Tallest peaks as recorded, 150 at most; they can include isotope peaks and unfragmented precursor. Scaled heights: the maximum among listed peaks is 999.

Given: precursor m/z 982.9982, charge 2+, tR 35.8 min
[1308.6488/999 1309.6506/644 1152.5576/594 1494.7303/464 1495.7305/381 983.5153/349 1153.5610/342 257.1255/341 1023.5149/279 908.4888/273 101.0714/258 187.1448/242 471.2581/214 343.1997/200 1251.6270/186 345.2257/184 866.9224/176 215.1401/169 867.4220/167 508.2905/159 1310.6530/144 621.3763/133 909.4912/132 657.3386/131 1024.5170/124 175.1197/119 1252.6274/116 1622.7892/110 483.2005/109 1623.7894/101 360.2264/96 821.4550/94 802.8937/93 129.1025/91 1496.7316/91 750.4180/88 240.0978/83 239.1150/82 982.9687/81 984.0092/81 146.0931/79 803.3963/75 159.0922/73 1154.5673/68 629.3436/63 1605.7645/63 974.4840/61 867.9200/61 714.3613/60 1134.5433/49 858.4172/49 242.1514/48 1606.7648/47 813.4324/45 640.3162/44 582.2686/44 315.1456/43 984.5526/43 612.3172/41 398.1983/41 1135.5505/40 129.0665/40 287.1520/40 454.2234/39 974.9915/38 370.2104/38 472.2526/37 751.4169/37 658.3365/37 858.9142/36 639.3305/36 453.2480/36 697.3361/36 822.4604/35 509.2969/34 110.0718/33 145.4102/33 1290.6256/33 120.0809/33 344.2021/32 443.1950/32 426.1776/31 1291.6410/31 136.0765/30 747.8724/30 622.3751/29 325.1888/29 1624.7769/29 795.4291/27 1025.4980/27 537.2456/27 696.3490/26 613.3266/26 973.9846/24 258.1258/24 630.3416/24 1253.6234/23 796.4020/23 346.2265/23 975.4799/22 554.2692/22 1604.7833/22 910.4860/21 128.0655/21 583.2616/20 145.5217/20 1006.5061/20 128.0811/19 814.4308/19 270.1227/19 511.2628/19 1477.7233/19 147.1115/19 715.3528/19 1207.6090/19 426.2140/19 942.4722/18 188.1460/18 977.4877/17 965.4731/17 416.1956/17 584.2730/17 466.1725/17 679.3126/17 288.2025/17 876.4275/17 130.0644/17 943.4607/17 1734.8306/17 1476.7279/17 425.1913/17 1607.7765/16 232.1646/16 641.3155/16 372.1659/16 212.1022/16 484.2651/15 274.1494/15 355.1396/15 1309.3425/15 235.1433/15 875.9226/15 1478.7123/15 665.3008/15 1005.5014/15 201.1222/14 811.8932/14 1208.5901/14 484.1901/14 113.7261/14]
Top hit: TLQQWGVEDSAELYGIR
Assignment confidence: high, 99%
Calculated mass: 1963.9640 Da
Error: +9.1 ppm
Explained intensity: 80%
Bond coverage: 15 of 16
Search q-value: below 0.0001
Source protein: Arginine decarboxylase (speA, Q72F01)
Residues: 26-42
Taxon: Nitratidesulfovibrio vulgaris
Neutral mass: 1963.982 Da
Marked peaks:
  175.1197 y1
  288.2025 y2
  345.2257 y3
  508.2905 y4
  621.3763 y5
  750.4180 y6
  821.4550 y7
  908.4888 y8
  1023.5149 y9
  1152.5576 y10
  1251.6270 y11
  1308.6488 y12
  1494.7303 y13
  747.8724 y13++
  1622.7892 y14
  811.8932 y14++
  875.9226 y15++
  215.1401 b2
  343.1997 b3
  471.2581 b4
  657.3386 b5
  714.3613 b6
  813.4324 b7
  942.4722 b8
  1005.5014 y9-H2O
  1134.5433 y10-H2O
  1476.7279 y13-H2O
  1604.7833 y14-H2O
  1605.7645 y14-NH3
  802.8937 y14-H2O++
  866.9224 y15-H2O++
  325.1888 b3-H2O
  453.2480 b4-H2O
  639.3305 b5-H2O
  640.3162 b5-NH3
  696.3490 b6-H2O
  697.3361 b6-NH3
  796.4020 b7-NH3
  187.1448 a2
  629.3436 a5
  973.9846 parent-H2O++
  974.4840 parent-NH3++
  242.1514 internal LQ
  257.1255 internal QQ
  287.1520 internal QW-CO
  315.1456 internal QW
  370.2104 internal LQQ
  372.1659 internal QWG
  101.0714 imm. Q
  136.0765 imm. Y
  159.0922 imm. W
  188.1460 a2 isotope
  258.1258 internal QQ isotope
  344.2021 b3 isotope
  346.2265 y3 isotope
  509.2969 y4 isotope
  622.3751 y5 isotope
  630.3416 a5 isotope
  641.3155 b5-NH3 isotope
  658.3365 b5 isotope
  751.4169 y6 isotope
  803.3963 y14-H2O++ isotope
  814.4308 b7 isotope
  822.4604 y7 isotope
  867.4220 y15-H2O++ isotope
  867.9200 y15-H2O++ 2nd isotope
  876.4275 y15++ isotope
  909.4912 y8 isotope
  974.9915 parent-NH3++ isotope
  1024.5170 y9 isotope
  1135.5505 y10-H2O isotope
  1153.5610 y10 isotope
  1154.5673 y10 2nd isotope
  1252.6274 y11 isotope
  1253.6234 y11 2nd isotope
  1309.6506 y12 isotope
  1310.6530 y12 2nd isotope
  1477.7233 y13-H2O isotope
  1495.7305 y13 isotope
  1496.7316 y13 2nd isotope
  1606.7648 y14-NH3 isotope
  1607.7765 y14-NH3 2nd isotope
  1623.7894 y14 isotope

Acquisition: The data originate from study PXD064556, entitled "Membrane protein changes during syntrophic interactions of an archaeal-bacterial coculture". The study covers Nitratidesulfovibrio vulgaris str. Hildenborough and Methanococcus maripaludis S2. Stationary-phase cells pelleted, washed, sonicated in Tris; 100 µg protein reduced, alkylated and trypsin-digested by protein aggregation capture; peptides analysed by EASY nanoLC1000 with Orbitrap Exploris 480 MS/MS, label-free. Sample conditions: material: whole cells; medium: CCMA medium, anaerobic, 37 °C; time: stationary phase. Protease for the digest: trypsin. Acquisition details: instrument Orbitrap Exploris 480, fragmentation HCD.